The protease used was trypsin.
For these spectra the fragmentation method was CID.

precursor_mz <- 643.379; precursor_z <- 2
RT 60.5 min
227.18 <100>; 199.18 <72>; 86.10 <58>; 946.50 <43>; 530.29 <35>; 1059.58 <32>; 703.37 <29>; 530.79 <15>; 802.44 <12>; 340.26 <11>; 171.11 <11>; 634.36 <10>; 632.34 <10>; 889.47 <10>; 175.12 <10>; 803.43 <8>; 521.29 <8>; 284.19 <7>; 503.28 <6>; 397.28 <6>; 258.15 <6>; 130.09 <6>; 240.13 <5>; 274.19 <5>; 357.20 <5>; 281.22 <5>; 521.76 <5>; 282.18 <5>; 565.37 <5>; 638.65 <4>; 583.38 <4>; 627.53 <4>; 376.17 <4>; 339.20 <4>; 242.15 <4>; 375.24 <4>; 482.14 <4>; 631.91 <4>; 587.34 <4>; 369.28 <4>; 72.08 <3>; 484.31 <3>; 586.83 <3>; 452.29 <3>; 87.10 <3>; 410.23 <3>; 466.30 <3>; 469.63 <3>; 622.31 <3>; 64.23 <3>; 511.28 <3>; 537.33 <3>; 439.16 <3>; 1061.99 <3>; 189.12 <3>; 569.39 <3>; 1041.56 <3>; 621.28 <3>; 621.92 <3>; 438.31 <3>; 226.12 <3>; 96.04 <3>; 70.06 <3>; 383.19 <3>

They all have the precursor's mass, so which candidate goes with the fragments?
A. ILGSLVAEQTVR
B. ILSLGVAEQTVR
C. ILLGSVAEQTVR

Answer: C (ILLGSVAEQTVR).

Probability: 0.99
Fragment annotation: V immonium = 72.08; L/I immonium = 86.10; int(LG) = 171.11; y1 = 175.12; a2 = 199.18; b2 = 227.18; int(LGS) = 258.15; y2 = 274.19; b3 = 340.26; a4 = 369.28; y3 = 375.24; b4 = 397.28; b5-H2O = 466.30; b5 = 484.31; y10-H2O(2+) = 521.29; y10(2+) = 530.29; b6-H2O = 565.37; b6 = 583.38; y11(2+) = 586.83; y11(2+) 13C = 587.34; y5 = 632.34; precursor-H2O(2+) = 634.36; y6 = 703.37; y7 = 802.44; y8 = 889.47; y9 = 946.50; y10-H2O = 1041.56; y10 = 1059.58